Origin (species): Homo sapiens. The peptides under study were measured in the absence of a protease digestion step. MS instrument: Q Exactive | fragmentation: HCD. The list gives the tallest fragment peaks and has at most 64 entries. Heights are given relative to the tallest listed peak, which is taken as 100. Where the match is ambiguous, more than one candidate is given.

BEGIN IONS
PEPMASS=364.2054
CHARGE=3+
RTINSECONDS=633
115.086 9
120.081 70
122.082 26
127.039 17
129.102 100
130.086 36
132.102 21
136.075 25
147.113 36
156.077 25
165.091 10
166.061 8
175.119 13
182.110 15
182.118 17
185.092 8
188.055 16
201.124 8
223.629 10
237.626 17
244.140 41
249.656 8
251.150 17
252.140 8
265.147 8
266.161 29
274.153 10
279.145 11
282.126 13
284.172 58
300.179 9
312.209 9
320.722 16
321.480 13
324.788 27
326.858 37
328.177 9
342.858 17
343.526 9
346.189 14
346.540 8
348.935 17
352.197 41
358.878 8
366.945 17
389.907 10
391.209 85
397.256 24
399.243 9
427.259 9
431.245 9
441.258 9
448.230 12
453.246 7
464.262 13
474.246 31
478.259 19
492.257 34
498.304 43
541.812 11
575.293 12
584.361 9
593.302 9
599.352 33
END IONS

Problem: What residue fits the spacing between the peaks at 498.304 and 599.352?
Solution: The observed gap, 101.048, agrees with the residue mass of threonine (T), 101.048.

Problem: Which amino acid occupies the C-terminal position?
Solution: That is lysine (K).

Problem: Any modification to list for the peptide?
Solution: No.

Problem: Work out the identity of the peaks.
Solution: 147.113 = y1, 284.172 = y2, 397.256 = y3, 498.304 = y4, 249.656 = y4++, 599.352 = y5, 300.179 = y5++, 244.140 = b2, 391.209 = b3, 492.257 = b4, 593.302 = b5, 129.102 = y1-H2O, 130.086 = y1-NH3, 266.161 = y2-H2O, 474.246 = b4-H2O, 237.626 = b4-H2O++, 575.293 = b5-H2O, 464.262 = a4, 251.150 = internal IH, 352.197 = internal TIH, 453.246 = internal TTIH, 120.081 = immonium F

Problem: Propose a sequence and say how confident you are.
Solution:
- RSFTTTIHK [99%]

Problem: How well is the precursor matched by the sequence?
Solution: Theory gives m/z 364.2050; the error is then +1.2 ppm.

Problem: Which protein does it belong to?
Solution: Mitotic spindle assembly checkpoint protein MAD2A (MAD2L1, Q13257), residues 184 to 192.

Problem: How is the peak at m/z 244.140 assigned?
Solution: The peak at m/z 244.140 is b2: the first 2 residues (RS), charge 1+.

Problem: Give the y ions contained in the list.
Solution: y1, y2, y3, y4 and y5.